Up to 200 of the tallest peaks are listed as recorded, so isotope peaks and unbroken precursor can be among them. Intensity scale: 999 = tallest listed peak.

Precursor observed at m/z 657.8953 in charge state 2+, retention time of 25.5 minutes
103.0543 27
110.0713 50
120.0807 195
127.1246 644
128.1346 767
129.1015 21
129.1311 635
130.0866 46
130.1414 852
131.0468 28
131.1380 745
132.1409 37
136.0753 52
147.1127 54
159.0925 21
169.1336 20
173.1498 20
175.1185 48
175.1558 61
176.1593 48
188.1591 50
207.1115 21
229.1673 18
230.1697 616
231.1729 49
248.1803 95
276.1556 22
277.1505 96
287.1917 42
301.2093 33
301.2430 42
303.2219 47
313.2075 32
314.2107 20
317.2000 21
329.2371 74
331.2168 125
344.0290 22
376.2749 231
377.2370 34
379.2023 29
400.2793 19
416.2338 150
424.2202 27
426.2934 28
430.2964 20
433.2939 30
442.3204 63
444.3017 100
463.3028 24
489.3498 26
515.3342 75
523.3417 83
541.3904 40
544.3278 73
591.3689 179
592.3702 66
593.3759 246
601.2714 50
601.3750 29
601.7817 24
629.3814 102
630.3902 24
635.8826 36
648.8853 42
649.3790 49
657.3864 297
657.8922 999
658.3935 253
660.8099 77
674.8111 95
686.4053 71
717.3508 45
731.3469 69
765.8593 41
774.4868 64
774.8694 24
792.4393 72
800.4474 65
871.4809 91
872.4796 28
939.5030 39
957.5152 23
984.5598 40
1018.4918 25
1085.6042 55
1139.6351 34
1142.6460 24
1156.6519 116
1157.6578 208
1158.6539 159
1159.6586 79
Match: [TMT6plex]-TLANYFK[TMT6plex] (confident)
PTMs: a TMT 6/10/11-plex tag on the N-terminus and a TMT 6/10/11-plex tag on K7 | Elemental formula: C57[13C]8H101N11[15N]2O15 | Intensity explained: 66% | Backbone bonds with an ion: 6 of 6 | Organism: Gallus gallus | Neutral mass: 1313.776 Da
Ion assignments: 657.8922 -> parent 2+ | 130.1414 -> tag reporter | 128.1346 -> tag reporter | 131.1380 -> tag reporter | 127.1246 -> tag reporter | 129.1311 -> tag reporter | 230.1697 -> intact tag | 658.3935 -> parent 2+ isotope | 376.2749 -> y(1) | 120.0807 -> F immonium | 331.2168 -> b(1) | 629.3814 -> b(4) | 444.3017 -> b(2) | 871.4809 -> y(5) | 523.3417 -> y(2) | 515.3342 -> b(3) | 792.4393 -> b(5) | 686.4053 -> y(3) | 800.4474 -> y(4) | 136.0753 -> Y immonium | 231.1729 -> intact tag isotope | 649.3790 -> parent-NH3 2+ | 303.2219 -> a(1) | 648.8853 -> parent-H2O 2+ | 984.5598 -> y(6) | 939.5030 -> b(6) | 132.1409 -> tag reporter isotope | 872.4796 -> y(5) isotope | 426.2934 -> b(2)-H2O | 630.3902 -> b(4) isotope

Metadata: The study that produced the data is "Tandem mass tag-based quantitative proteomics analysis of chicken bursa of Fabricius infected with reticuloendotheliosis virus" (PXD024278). Biological source: Gallus gallus. Recorded for this sample: strain: specific-pathogen-free chicken; material: bursa of Fabricius; fraction: 5. Digestion: trypsin. Fragmentation: HCD; instrument: Q Exactive Plus.